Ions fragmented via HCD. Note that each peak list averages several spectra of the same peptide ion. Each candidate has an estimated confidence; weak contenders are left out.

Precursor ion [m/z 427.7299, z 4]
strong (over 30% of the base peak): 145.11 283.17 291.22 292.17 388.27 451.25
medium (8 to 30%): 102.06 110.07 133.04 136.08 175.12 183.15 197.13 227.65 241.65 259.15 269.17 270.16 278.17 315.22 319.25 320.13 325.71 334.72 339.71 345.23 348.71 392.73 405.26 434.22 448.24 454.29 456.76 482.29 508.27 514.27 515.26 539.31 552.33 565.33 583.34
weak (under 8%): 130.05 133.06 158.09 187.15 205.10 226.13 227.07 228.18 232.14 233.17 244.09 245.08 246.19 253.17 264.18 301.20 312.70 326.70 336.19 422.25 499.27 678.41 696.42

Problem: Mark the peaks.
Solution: 102.06 Imm-E; 110.07 Imm-H; 133.04 Imm-C(cam); 145.11 tag ion; 205.10 internal FG; 226.13 y2++; 227.07 internal DE-H2O; 232.14 b1; 241.65 b3++; 245.08 internal DE; 283.17 b4-H2O++; 291.22 y1; 292.17 b4++; 320.13 internal FGD; 339.71 b5-H2O++; 345.23 b2; 348.71 b5++; 422.25 b6++; 434.22 y2-NH3; 451.25 y2; 454.29 a3; 482.29 b3; 499.27 b8-H2O++; 508.27 b8++; 565.33 b4-H2O; 583.34 b4; 678.41 b5-H2O; 696.42 b5

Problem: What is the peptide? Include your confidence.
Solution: (itraq4)-SLHTLFGDELC(cam)K(itraq4)
Confidence in the match: 0.99